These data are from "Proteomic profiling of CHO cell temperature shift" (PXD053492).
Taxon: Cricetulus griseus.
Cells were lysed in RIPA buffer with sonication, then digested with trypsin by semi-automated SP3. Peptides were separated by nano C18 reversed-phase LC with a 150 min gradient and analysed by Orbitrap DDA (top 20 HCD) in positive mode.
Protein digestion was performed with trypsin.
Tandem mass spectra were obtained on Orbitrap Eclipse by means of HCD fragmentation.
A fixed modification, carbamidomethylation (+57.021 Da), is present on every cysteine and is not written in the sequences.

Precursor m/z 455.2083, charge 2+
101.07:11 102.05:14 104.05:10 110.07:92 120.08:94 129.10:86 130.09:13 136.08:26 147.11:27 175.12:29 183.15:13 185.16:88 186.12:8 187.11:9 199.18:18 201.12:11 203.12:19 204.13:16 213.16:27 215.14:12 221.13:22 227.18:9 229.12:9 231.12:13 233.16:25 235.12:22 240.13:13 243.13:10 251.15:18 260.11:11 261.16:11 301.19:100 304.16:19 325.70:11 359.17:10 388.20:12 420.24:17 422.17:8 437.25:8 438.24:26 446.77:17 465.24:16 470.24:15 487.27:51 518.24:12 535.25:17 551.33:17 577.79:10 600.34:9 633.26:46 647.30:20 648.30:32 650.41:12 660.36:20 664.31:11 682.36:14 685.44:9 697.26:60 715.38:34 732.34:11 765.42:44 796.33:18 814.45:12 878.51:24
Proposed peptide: LVDMM(+15.99)ER (60%); LVDM(+15.99)MER (40%)
These differ only in where the modification sits.
Precursor neutral mass: 908.402 Da
Peak annotations (first sequence):
m/z 102.05: immonium E
m/z 104.05: immonium M
m/z 175.12: y1
m/z 185.16: a2
m/z 213.16: b2
m/z 304.16: y2
m/z 633.26: y5-CH4SO
m/z 697.26: y5
m/z 796.33: y6
Probably mixed in: KQMVIDVLHPGK, 3+, precursor 455.59. Ions: y1 147.11, y2 204.13, y3 301.19, b3 388.20, y4 438.24, b4 487.27, y5 551.33, b6 715.38, y7 765.42, b7 814.45